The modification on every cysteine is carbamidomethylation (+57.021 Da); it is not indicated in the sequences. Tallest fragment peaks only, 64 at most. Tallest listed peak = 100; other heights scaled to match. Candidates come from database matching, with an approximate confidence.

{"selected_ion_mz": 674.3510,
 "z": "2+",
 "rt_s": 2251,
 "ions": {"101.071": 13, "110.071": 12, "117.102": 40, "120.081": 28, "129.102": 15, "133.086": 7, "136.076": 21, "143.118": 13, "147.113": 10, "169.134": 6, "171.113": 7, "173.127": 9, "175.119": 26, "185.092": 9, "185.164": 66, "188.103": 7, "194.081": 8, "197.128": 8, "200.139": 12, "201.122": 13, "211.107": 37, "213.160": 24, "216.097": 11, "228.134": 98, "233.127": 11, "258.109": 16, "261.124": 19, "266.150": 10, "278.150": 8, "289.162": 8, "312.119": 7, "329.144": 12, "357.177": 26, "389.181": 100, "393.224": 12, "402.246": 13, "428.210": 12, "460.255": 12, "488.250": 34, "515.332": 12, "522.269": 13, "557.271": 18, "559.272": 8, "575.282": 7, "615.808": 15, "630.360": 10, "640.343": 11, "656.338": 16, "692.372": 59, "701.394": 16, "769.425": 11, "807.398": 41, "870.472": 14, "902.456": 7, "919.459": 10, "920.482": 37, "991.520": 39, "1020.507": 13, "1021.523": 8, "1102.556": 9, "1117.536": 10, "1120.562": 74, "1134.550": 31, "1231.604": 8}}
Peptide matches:
  VQEAIDGIEFAR - uncertain
  VQEALDGIEFAR - uncertain
Mass alone cannot separate the I and L versions.
Annotation for the first candidate: 101.071 = imm Q, 120.081 = imm F, 143.118 = GI-28 internal, 171.113 = GI internal, 175.119 = y1, 200.139 = a2, 211.107 = b2-17, 228.134 = b2, 258.109 = QE internal, 329.144 = QEA internal, 357.177 = b3, 393.224 = y3, 428.210 = b4, 522.269 = y4, 615.808 = y11-18^2, 692.372 = y6, 807.398 = y7, 920.482 = y8, 991.520 = y9, 1120.562 = y10, 1231.604 = y11-17

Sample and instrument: Source organism: Arabidopsis thaliana. Sample conditions: material: anthers; time: flower stage 12-15; genotype: QQS overexpression (35S:QQS-Flag); extract: anti-FLAG immunoprecipitation. The protease used was trypsin. Tandem mass spectra were obtained on LTQ by means of HCD fragmentation.